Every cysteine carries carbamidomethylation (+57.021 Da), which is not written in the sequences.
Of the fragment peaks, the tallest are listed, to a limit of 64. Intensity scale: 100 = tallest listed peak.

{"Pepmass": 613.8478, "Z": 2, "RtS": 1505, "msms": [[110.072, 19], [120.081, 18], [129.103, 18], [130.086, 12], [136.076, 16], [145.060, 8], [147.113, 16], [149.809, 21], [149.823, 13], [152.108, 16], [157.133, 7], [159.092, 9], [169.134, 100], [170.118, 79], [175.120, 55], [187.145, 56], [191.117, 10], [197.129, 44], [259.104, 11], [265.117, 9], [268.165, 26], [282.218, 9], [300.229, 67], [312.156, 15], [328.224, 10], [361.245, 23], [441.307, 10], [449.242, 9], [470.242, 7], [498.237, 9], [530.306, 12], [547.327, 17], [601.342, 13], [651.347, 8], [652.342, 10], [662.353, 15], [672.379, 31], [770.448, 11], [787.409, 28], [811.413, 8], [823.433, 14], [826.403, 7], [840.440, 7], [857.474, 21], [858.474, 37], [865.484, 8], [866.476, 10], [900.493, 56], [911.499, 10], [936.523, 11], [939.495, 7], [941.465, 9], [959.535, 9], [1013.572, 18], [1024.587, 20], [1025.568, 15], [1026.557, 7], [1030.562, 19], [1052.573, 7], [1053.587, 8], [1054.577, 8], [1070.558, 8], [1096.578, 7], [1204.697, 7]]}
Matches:
#1 PVATPVDWK(+86.04)K (0.90)
Molecular formula: C58H91N13O16 | Calculated monoisotopic mass: 1225.6707 Da | Mass error: +8.4 ppm | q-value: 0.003 | Neutral mass: 1225.681 Da | Order not fixed by the main ion series: P1-V2, P5-V6
Peak annotations: y1-H2O at 129.103; y1-NH3 at 130.086; y1 at 147.113; imm W at 159.092; a2 at 169.134; b2 at 197.129; b3 at 268.165; int PVD at 312.156; y2 at 361.245; int PVDW at 498.237; y3-NH3 at 530.306; y3 at 547.327; y4 at 662.353; y6 at 858.474; y7 at 959.535; y8 at 1030.562

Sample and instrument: Sample organism: Mus musculus. Enzyme used for proteolysis: trypsin. Instrument and fragmentation method: Q Exactive Plus, HCD.